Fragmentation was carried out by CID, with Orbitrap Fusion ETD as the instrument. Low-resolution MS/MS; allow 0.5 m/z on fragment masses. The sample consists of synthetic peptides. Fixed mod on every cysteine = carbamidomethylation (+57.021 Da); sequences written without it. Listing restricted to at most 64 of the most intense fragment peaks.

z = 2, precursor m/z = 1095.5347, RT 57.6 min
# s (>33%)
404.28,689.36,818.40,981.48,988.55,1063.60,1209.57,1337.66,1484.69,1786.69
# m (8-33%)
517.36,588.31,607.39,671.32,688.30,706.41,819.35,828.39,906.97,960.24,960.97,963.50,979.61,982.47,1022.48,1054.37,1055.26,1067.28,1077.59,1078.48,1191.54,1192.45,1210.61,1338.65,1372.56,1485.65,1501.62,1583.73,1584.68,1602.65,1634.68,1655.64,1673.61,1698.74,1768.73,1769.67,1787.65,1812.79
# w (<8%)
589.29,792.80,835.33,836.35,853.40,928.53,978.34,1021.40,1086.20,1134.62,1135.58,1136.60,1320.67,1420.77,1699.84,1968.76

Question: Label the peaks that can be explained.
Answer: y_4 = 404.28; y_5 = 517.36; y_6 = 588.31; y_7 = 689.36; y_8 = 818.40; y_9 = 981.48; y_11 = 1209.57; y_12 = 1337.66; y_13 = 1484.69; y_14 = 1583.73; y_15 = 1698.74; y_16 = 1812.79; y_16++ = 906.97; y_17++ = 988.55; b_5 = 607.39; b_6 = 706.41; b_7 = 853.40; b_11 = 1372.56; b_12 = 1501.62; b_13 = 1602.65; b_14 = 1673.61; b_15 = 1786.69; y_7-H2O = 671.32; y_10-NH3 = 1077.59; y_12-NH3 = 1320.67; y_17-H2O++ = 979.61; b_6-H2O = 688.30; b_7-H2O = 835.33; b_14-H2O = 1655.64; b_15-H2O = 1768.73; b_17-H2O = 1968.76; y_9-H2O or b_8-H2O = 963.50; b_10-H2O or y_11-H2O = 1191.54; y_8 isotope = 819.35; y_9 isotope = 982.47; y_10-NH3 isotope = 1078.48; y_11 isotope = 1210.61; y_12 isotope = 1338.65; y_13 isotope = 1485.65; y_15 isotope = 1699.84; b_15-H2O isotope = 1769.67; b_15 isotope = 1787.65

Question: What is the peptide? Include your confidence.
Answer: TLYNDVM[Oxidation]QDIYETAISLGK (confidence 99%)

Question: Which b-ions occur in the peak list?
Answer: b5, b6, b7, b11, b12, b13, b14 and b15.